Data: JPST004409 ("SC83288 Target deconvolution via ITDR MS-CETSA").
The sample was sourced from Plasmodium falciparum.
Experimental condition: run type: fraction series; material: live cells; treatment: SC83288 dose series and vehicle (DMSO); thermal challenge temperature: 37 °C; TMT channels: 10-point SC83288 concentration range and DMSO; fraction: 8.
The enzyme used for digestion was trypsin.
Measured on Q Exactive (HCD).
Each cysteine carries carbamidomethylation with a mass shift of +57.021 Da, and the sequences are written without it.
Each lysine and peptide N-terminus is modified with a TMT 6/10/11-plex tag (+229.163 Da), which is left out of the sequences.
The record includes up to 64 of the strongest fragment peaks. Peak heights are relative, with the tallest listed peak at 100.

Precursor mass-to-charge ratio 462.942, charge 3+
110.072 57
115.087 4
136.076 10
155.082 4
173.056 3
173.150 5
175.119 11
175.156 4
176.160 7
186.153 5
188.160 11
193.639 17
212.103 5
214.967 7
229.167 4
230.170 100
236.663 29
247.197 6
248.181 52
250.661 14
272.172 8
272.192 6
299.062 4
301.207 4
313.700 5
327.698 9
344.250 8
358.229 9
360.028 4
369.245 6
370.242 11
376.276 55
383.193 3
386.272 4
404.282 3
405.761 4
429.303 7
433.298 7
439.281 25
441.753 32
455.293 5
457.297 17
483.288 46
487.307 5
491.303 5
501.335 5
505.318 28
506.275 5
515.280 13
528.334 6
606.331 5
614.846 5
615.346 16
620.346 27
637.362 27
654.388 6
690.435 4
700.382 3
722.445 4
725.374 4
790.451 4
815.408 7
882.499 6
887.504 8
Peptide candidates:
1) RNPGIDQ[Deamidated]K (0.99)
Mods: deamidation on Q7; Share of listed intensity explained: 48%; Bonds covered: 7 of 7; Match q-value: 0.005; Protein match: Serine hydroxymethyltransferase (SHMT, Q8I566); Stretches of unproven order: none
Annotation:
b_1++ 193.64
tag ion 230.17
b_2++ 250.66
b_4++ 327.70
y_1 376.28
PGID internal 383.19
b_1 386.27
b_6++ 441.75
b_2-NH3 483.29
y_2-H2O 487.31
y_2 505.32
b_7++ 506.28
y_3 620.35
b_4-NH3 637.36
b_4 654.39
y_5 790.45
b_6 882.50
y_6 887.50